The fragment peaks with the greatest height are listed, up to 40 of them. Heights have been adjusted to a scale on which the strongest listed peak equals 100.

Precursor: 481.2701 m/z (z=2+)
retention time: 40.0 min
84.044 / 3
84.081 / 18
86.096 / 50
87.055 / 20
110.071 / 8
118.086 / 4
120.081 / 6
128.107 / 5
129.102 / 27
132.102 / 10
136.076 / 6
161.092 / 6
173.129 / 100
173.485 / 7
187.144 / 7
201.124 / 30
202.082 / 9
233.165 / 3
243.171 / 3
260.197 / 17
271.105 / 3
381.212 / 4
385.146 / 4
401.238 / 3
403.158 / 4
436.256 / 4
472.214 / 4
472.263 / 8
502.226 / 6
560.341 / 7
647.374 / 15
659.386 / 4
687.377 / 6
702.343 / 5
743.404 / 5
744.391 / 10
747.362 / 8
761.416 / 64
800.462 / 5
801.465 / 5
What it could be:
1) SLNSSNVKL (99%)
Elemental formula: C40H72N12O15 | Bonds covered: 5 of 8 | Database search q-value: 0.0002 | Protein's organism: Homo sapiens | Stretches of unproven order: S1-L2, S5-V7
Peak labels: 84.08 -> Imm-K-NH3; 86.10 -> Imm-L/I; 87.06 -> Imm-N; 132.10 -> y1; 173.13 -> a2; 201.12 -> b2; 202.08 -> int NS; 243.17 -> y2-NH3; 260.20 -> y2; 381.21 -> y7²⁺; 403.16 -> int NSSN; 472.26 -> parent-H2O²⁺; 560.34 -> y5; 647.37 -> y6; 702.34 -> b7; 743.40 -> y7-H2O; 744.39 -> y7-NH3; 761.42 -> y7

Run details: This one is from Homo sapiens. The samples were not digested with a protease. Recorded with HCD fragmentation (instrument: Orbitrap Fusion).